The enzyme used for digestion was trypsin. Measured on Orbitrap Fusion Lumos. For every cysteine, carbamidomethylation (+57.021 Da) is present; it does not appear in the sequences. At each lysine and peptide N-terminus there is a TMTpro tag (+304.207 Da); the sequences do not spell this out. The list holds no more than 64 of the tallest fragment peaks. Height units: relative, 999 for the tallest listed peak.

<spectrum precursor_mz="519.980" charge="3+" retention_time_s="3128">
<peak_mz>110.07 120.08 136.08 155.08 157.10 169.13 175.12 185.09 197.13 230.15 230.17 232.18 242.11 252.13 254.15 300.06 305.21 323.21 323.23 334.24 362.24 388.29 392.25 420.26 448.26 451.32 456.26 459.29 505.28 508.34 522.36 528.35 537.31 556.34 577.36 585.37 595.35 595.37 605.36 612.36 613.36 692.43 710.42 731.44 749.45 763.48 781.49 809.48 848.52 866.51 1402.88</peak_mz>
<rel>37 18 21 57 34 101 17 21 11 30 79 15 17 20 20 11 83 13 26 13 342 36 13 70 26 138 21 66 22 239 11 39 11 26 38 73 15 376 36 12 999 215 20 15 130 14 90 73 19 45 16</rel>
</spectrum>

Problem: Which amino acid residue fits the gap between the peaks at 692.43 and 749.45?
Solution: For a gap of 57.02, the match is glycine (G), with residue mass 57.02.

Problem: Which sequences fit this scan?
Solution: GPPGPVGPSGK - 99%

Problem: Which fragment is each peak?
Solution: b4 = 613.36 | y3 = 595.37 | b1 = 362.24 | y2 = 508.34 | y4 = 692.43 | y1 = 451.32 | y5 = 749.45 | int PV-28 = 169.13 | a6 = 781.49 | whole tag = 305.21 | a4 = 585.37 | b6 = 809.48 | b2 = 459.29 | int PG = 155.08 | b7 = 866.51 | a3 = 528.35 | y3-18 = 577.36 | int VG = 157.10 | int PPGPV = 448.26 | b3 = 556.34 | int PPGPVG = 505.28 | int PS = 185.09 | int PPG = 252.13 | b5 = 710.42 | int GPV = 254.15 | y6 = 848.52 | int GPS = 242.11 | y5-18 = 731.44 | b4-18 = 595.35 | a1 = 334.24 | int PV = 197.13

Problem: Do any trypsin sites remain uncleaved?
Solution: No missed sites.

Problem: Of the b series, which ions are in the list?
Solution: b1, b2, b3, b4, b5, b6 and b7.

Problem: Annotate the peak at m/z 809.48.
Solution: You are looking at b6 at m/z 809.48, which corresponds to the first 6 residues (GPPGPV), charge 1+.

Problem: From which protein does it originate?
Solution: Collagen alpha-1(II) chain (Col2a1, P28481), residues 1164 to 1174; it is shared, with other genes numbering 2.